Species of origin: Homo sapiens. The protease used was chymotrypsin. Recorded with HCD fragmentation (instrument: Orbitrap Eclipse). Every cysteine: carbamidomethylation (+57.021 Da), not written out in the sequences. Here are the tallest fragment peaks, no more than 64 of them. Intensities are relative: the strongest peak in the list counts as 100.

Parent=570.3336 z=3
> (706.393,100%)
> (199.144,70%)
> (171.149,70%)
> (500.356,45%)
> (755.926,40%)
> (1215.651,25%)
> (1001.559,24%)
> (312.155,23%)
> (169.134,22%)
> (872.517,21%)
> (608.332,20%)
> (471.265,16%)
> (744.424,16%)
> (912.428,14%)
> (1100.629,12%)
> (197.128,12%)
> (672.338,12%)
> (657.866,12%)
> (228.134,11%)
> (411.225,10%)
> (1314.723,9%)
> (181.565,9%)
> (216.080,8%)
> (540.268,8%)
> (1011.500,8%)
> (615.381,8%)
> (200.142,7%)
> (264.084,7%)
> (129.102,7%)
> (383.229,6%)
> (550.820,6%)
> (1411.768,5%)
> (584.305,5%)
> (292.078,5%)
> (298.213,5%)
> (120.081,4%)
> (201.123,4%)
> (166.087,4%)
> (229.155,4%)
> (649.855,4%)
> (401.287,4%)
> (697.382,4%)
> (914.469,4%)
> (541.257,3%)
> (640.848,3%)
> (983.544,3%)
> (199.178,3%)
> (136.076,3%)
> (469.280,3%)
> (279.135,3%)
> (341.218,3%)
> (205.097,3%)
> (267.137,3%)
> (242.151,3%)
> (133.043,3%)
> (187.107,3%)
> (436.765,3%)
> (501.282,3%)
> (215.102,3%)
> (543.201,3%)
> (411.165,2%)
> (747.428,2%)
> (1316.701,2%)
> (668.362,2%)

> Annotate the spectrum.
internal VP-CO at 169.134 | a2 at 171.149 | internal VD-CO at 187.107 | internal VP at 197.128 | b2 at 199.144 | internal VD at 215.102 | b3 at 298.213 | internal PVD at 312.155 | y3 at 401.287 | internal VPVD at 411.225 | y7++ at 436.765 | y12+++ at 471.265 | y4 at 500.356 | y8++ at 501.282 | internal PVDVE at 540.268 | y9++ at 550.820 | y10++ at 608.332 | y5 at 615.381 | y11++ at 657.866 | internal PVDVEK at 668.362 | y12-H2O++ at 697.382 | y12++ at 706.393 | y6 at 744.424 | y13++ at 755.926 | y7 at 872.517 | y8-H2O at 983.544 | y8 at 1001.559 | y9 at 1100.629 | y10 at 1215.651 | y11 at 1314.723 | y12 at 1411.768

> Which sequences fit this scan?
VVVPVDVEKEDVRIL [99%]